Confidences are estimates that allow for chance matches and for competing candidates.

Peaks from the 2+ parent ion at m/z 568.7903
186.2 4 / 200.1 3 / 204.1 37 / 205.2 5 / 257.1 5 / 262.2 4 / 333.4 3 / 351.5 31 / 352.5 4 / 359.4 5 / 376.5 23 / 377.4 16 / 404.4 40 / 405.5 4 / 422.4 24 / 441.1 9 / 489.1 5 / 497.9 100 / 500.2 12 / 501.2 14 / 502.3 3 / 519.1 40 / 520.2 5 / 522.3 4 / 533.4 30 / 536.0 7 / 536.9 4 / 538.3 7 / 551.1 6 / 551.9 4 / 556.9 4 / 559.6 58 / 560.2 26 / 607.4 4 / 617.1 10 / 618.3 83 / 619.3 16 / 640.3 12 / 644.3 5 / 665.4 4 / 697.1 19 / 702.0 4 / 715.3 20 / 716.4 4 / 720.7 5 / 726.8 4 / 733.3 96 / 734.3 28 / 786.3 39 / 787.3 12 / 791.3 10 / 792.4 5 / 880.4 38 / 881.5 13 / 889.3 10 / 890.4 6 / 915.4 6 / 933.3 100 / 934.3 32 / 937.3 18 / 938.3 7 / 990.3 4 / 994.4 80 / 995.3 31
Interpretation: AAGGFDPVAFGK
Estimated probability: 0.99
Precursor mass error: -0.1 ppm
Intensity explained: 72%
Cleavages seen: 10 of 11
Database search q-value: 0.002
Neutral mass: 1135.566 Da
Specificity: one end was not made by the enzyme
Residues the ladder does not order: P7-V8
Assigned peaks:
- 200.1: b(3)
- 204.1: y(2)
- 257.1: b(4)
- 497.9: y(10)++
- 501.2: b(6)-H2O
- 502.3: b(6)-H2O isotope
- 519.1: b(6)
- 520.2: b(6) isotope
- 533.4: y(11)++
- 559.6: precursor-H2O++
- 618.3: y(6)
- 619.3: y(6) isotope
- 715.3: b(8)
- 733.3: y(7)
- 734.3: y(7) isotope
- 786.3: b(9)
- 787.3: b(9) isotope
- 880.4: y(8)
- 881.5: y(8) isotope
- 915.4: b(10)-H2O
- 933.3: b(10)
- 934.3: b(10) isotope
- 937.3: y(9)
- 938.3: y(9) isotope
- 990.3: b(11)
- 994.4: y(10)
- 995.3: y(10) isotope

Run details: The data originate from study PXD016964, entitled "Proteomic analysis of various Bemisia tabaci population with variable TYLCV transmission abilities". The sample was obtained from Bemisia tabaci. Recorded for this sample: material: whole adult insects; medium: cotton seedlings. Digestion enzyme: trypsin. Acquisition was done on LTQ Orbitrap Velos. Fragment tolerance: 0.5 m/z.